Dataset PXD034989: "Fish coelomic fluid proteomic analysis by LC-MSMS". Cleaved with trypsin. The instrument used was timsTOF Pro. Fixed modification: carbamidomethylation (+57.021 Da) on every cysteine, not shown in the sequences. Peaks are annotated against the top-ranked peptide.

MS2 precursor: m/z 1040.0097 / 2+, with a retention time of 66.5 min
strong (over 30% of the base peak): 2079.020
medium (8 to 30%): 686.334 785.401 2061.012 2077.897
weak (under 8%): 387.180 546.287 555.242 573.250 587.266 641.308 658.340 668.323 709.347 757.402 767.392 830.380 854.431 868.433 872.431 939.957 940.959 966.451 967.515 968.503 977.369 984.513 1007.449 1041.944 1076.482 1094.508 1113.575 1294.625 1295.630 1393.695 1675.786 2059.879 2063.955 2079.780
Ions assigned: 546.287 (y5), 555.242 (b6-H2O), 573.250 (b6), 658.340 (a7), 668.323 (b7-H2O), 686.334 (b7), 709.347 (y6), 757.402 (a8), 767.392 (b8-H2O), 785.401 (b8), 854.431 (b9-H2O), 872.431 (b9), 939.957 (y17(2+)), 966.451 (y8), 967.515 (b10-H2O), 1094.508 (y9), 1113.575 (b11), 1294.625 (y11), 1295.630 (y11 M+1), 1393.695 (y12), 2079.020 (precursor)
Ranked matches: {"VTGEGELVSIQQEYNIDGK": "very high, 99%"}
Modifications: none
Calculated mass: 2078.0168 Da
Intensity explained: 77%
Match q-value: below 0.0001
Precursor neutral mass: 2078.005 Da
Order not fixed by the main ion series: V1-T2, G3-E6, Q12-E13, N15-K19